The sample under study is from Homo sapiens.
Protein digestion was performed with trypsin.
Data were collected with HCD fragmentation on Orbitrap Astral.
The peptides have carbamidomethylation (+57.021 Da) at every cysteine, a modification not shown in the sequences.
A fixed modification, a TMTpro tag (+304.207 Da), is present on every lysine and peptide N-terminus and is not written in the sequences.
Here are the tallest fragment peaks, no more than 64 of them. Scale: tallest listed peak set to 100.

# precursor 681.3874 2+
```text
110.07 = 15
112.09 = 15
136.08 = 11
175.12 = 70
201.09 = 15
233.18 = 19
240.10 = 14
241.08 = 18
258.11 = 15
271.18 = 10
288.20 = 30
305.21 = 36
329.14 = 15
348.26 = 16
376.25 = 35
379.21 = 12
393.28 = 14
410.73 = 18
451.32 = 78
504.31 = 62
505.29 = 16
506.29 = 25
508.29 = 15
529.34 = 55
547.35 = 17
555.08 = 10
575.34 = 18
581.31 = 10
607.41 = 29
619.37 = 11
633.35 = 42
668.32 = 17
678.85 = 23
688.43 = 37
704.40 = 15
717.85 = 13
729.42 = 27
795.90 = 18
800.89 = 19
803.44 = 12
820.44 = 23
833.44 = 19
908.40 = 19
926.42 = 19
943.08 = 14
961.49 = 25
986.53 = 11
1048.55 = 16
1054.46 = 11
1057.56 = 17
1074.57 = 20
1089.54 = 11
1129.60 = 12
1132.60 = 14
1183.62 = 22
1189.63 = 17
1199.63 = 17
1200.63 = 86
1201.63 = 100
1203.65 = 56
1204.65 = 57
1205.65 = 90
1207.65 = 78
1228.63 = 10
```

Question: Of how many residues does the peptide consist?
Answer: 9 residues in total.

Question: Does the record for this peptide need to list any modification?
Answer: Nope.

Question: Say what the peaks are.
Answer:
- 175.12: y1
- 288.20: y2
- 529.34: y4
- 729.42: y6
- 986.53: y8
- 376.25: b1
- 504.31: b2
- 633.35: b3
- 833.44: b5
- 961.49: b6
- 1074.57: b7
- 271.18: y2-NH3
- 348.26: a1
- 329.14: internal QEA
- 112.09: imm(R-NH3)
- 305.21: whole tag

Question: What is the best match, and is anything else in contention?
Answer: AQEAEQLLR
Certainty: 99%